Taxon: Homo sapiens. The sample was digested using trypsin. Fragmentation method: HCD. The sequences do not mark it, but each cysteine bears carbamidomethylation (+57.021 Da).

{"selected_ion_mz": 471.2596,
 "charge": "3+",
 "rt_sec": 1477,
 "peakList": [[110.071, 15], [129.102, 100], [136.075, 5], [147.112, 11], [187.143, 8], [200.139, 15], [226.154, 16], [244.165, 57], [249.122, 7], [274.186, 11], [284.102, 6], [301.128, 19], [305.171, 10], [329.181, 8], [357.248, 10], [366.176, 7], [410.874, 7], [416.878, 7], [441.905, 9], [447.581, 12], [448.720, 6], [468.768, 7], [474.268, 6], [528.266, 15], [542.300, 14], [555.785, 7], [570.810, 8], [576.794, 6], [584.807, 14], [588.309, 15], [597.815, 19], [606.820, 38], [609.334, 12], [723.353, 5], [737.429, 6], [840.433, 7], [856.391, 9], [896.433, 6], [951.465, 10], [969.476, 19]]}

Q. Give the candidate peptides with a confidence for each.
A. AKEFAQKHDIPK 0.99

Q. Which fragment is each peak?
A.
- 110.071: imm. H
- 129.102: y1-18
- 147.112: y1
- 200.139: b2
- 226.154: y2-18
- 244.165: y2
- 305.171: y5^2
- 329.181: b3
- 357.248: y3
- 366.176: internal-HDI
- 447.581: y11^3
- 468.768: y8^2
- 528.266: b9^2
- 542.300: y9^2
- 584.807: b10^2
- 597.815: y10-18^2
- 606.820: y10^2
- 609.334: y5
- 737.429: y6